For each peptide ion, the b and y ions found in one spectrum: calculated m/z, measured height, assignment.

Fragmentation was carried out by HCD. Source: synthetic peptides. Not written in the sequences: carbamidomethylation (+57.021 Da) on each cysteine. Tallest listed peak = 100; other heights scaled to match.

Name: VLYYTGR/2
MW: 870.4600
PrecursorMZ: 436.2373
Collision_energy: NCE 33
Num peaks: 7
175.119 13 y1
213.160 16 b2
232.140 4 y2
333.188 15 y3
496.251 37 y4
659.315 100 y5
772.399 20 y6

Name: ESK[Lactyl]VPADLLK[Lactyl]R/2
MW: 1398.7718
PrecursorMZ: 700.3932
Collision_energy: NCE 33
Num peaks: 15
175.119 6 y1
217.082 1 b2
375.235 2 y2
400.195 4 b7^2
417.198 19 b3
442.764 5 y7^2
488.319 2 y3
492.298 1 y8^2
516.266 1 b4
601.403 9 y4
716.430 4 y5
787.467 3 y6
884.520 100 y7
983.588 10 y8
1183.704 1 y9

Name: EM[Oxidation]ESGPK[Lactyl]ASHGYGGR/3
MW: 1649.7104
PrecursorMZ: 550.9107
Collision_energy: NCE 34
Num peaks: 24
175.119 5 y1
232.140 2 y2
277.085 15 b2
289.162 13 y3
323.656 19 y6^2
367.172 11 y7^2
402.691 20 y8^2
406.128 2 b3
452.225 12 y4
493.160 1 b4
502.749 16 y9^2
509.247 64 y5
551.275 98 y10^2
579.786 100 y11^2
623.302 68 y12^2
646.306 34 y6
687.823 33 y13^2
733.338 67 y7
761.341 1 y14^2
804.375 80 y8
1004.491 19 y9
1101.544 6 y10
1158.565 4 y11
1245.597 1 y12

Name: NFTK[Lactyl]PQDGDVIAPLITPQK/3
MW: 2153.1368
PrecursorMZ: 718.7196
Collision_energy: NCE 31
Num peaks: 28
138.089 17 y2^2
147.113 90 y1
262.119 20 b2
275.171 2 y2
350.224 12 y6^2
363.166 17 b3
372.224 75 y3
398.750 71 y7^2
434.269 36 y8^2
452.214 3 b7^2
473.272 37 y4
490.811 7 y9^2
563.282 18 b4
586.356 33 y5
644.314 9 b11^2
660.335 25 b5
679.833 24 b12^2
699.440 20 y6
796.438 5 y15^2
796.493 100 y7
867.530 19 y8
903.421 7 b7
980.614 35 y9
1020.554 19 y18^2
1075.469 39 b9
1079.682 8 y10
1174.537 26 b10
1358.659 5 b12

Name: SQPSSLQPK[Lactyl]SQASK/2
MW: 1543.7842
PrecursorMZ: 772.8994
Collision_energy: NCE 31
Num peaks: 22
147.113 9 y1
216.098 66 b2
234.145 9 y2
305.182 4 y3
313.151 4 b3
400.183 2 b4
409.224 1 y7^2
433.241 2 y4
487.215 1 b5
513.267 73 b9^2
520.273 11 y5
600.299 3 b6
616.828 1 y11^2
665.354 54 y12^2
720.389 9 y6
817.441 100 y7
945.500 22 y8
1025.526 2 b9
1058.584 8 y9
1145.616 11 y10
1232.648 12 y11
1329.701 27 y12

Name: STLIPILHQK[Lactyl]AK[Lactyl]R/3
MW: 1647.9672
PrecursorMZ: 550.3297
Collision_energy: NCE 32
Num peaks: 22
175.119 7 y1
189.087 14 b2
302.171 15 b3
375.235 2 y2
415.255 3 b4
438.271 1 b8^2
446.272 3 y3
456.257 11 y6^2
502.300 1 b9^2
512.308 1 b5
512.799 13 y7^2
569.341 4 y8^2
617.867 100 y9^2
646.388 5 y4
674.409 13 y10^2
730.951 4 y11^2
774.447 8 y5
875.535 1 b8
911.506 13 y6
1024.590 8 y7
1137.674 3 y8
1234.727 5 y9

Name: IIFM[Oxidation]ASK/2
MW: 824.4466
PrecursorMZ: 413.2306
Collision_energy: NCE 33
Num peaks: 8
147.113 42 y1
227.175 18 b2
234.145 63 y2
300.147 5 y5^2
305.182 74 y3
452.217 25 y4
599.286 100 y5
712.370 32 y6

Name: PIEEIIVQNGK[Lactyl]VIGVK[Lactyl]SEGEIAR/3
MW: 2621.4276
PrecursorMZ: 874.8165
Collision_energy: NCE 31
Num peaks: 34
175.119 35 y1
211.144 13 b2
246.156 19 y2
340.187 27 b3
359.240 16 y3
469.229 37 b4
481.251 11 y8^2
545.304 22 y5
559.296 5 y10^2
582.313 55 b5
615.838 6 y11^2
647.356 6 b11^2
665.372 3 y12^2
674.347 21 y6
695.397 52 b6
696.890 4 b12^2
753.432 1 b13^2
761.379 72 y7
794.466 33 b7
831.477 3 b15^2
922.524 9 b8
961.495 51 y8
1060.563 23 y9
1093.589 20 b10
1117.585 100 y10
1206.653 2 y21^2
1230.669 58 y11
1293.705 16 b11
1329.737 22 y12
1392.773 1 b12
1505.857 3 b13
1586.875 2 y14
1661.947 1 b15
1862.063 1 b16